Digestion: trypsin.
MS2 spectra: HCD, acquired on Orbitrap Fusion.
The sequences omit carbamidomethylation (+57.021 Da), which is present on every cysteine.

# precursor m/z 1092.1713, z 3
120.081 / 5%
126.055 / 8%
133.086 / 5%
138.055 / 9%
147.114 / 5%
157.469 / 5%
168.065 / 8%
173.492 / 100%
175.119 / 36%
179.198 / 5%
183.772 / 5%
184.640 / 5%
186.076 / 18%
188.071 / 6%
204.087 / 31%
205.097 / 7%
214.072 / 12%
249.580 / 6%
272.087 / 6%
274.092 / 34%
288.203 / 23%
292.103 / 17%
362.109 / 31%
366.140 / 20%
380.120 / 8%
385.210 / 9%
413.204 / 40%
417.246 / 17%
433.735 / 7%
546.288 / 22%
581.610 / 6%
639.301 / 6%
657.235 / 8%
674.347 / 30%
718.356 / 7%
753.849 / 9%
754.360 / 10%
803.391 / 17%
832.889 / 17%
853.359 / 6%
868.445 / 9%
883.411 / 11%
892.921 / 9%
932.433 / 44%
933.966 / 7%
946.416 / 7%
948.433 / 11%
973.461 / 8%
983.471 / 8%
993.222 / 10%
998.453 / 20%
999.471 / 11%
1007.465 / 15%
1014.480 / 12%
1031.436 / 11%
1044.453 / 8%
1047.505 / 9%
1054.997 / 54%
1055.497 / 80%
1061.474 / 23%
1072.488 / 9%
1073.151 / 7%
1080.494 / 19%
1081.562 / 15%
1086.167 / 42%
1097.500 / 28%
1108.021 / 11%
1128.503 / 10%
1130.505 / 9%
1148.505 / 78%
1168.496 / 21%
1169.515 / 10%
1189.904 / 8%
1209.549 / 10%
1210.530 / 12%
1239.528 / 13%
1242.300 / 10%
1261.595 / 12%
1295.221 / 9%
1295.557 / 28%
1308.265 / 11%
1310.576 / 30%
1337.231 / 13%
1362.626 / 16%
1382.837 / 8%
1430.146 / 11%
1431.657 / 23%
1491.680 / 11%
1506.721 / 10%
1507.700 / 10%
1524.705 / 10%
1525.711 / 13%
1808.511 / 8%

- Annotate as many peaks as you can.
  175.119 (y1 +R), 288.203 (y2 +L), 417.246 (y3 +E), 546.288 (y4 +E), 674.347 (y5 +Q), 803.391 (y6 +E), 932.433 (y7 +E), 1061.474 (y8 +E), 1148.505 (y9 +S), 1261.595 (y10 +L), 1491.680 (y12 +ET), 1431.657 (y26^2), 413.204 (b4), 639.301 (b6 +PE), 1168.496 (b11), 1239.528 (b12 +A), 1310.576 (b13 +A), 1524.705 (b15 +TI), 1044.453 (y8-NH3), 1130.505 (y9-H2O), 385.210 (a4), 1086.167 (p-H2O^3), 657.235 (internal-PEEGED), 1525.711 (b15 13C)

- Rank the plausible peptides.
  TDPVPEEGEDVAATISATETLSEEEQEELR 0.99

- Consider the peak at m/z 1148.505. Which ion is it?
  The peak at m/z 1148.505 is y9: the last 9 residues (SEEEQEELR), charge 1+.

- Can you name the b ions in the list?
  b4, b6, b11, b12, b13 and b15.

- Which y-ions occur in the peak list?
  y1, y2, y3, y4, y5, y6, y7, y8, y9, y10, y12 and y26.